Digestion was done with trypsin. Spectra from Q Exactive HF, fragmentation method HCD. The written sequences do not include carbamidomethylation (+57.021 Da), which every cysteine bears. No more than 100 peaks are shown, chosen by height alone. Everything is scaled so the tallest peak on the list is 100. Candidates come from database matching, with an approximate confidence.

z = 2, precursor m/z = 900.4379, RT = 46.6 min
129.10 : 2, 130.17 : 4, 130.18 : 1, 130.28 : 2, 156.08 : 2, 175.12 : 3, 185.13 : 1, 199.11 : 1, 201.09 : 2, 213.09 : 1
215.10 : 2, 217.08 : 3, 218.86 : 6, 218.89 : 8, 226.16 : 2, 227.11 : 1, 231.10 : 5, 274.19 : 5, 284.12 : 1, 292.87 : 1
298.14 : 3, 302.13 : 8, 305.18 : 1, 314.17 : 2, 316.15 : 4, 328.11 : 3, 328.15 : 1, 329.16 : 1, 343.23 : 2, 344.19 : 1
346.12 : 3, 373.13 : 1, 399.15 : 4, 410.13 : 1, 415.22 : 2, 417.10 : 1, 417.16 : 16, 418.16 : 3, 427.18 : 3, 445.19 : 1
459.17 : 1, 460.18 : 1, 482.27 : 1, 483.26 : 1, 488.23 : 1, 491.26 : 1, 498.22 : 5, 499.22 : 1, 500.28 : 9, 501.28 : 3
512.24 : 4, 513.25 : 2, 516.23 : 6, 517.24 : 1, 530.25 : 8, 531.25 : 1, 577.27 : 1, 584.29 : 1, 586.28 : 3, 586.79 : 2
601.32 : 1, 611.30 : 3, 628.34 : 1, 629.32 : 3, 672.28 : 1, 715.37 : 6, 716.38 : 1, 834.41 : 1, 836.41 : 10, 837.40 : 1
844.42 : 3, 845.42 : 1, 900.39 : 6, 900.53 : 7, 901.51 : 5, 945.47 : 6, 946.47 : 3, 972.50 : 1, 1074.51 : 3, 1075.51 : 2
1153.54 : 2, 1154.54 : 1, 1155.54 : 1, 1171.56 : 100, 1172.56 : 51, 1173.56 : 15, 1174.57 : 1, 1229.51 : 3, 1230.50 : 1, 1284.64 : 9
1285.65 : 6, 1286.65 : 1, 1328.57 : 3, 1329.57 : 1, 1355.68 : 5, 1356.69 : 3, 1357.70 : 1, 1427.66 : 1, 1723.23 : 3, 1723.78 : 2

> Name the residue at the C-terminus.
R = arginine.

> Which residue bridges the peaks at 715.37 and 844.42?
Gap of 129.05 observed, consistent with residue mass 129.04 for glutamate (E).

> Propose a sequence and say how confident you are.
VDTEALPETESQPEVR
Probability correct: 0.99
Other contenders: none in contention

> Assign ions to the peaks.
m/z 1171.56: y10
m/z 1172.56: y10 isotope
m/z 417.16: int DTEA
m/z 1173.56: y10 2nd isotope
m/z 1284.64: y11
m/z 500.28: y4
m/z 302.13: int TEA
m/z 516.23: b5
m/z 945.47: y8
m/z 1285.65: y11 isotope
m/z 715.37: y6
m/z 1355.68: y12
m/z 498.22: b5-H2O
m/z 274.19: y2
m/z 231.10: int TE
m/z 316.15: b3
m/z 346.12: int DTE
m/z 298.14: b3-H2O
m/z 611.30: b6-H2O
m/z 844.42: y7
m/z 217.08: int DT
m/z 328.11: int DTE-H2O
m/z 946.47: y8 isotope
m/z 629.32: b6
m/z 175.12: y1
m/z 1074.51: y9
m/z 1356.69: y12 isotope
m/z 418.16: int DTEA isotope
m/z 501.28: y4 isotope
m/z 586.28: y10++
m/z 427.18: b4-H2O
m/z 586.79: y10++ isotope
m/z 201.09: int EA
m/z 314.17: int EAL
m/z 1153.54: y10-H2O
m/z 1075.51: y9 isotope
m/z 215.10: b2
m/z 1286.65: y11 2nd isotope
m/z 488.23: a5
m/z 716.38: y6 isotope
m/z 1154.54: y10-H2O isotope
m/z 483.26: y4-NH3
m/z 185.13: int AL
m/z 1174.57: y10 3rd isotope
m/z 445.19: b4
m/z 845.42: y7 isotope
m/z 837.40: b8-H2O
m/z 213.09: int TE-H2O
m/z 1357.70: y12 2nd isotope
m/z 628.34: y5
m/z 482.27: y4-H2O
m/z 499.22: b5-H2O isotope
m/z 1155.54: y10-H2O 2nd isotope
m/z 577.27: y10-H2O++
m/z 284.12: int TEA-H2O
m/z 517.24: b5 isotope

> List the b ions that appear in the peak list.
b2, b3, b4, b5 and b6.

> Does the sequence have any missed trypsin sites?
Missed cleavages: none.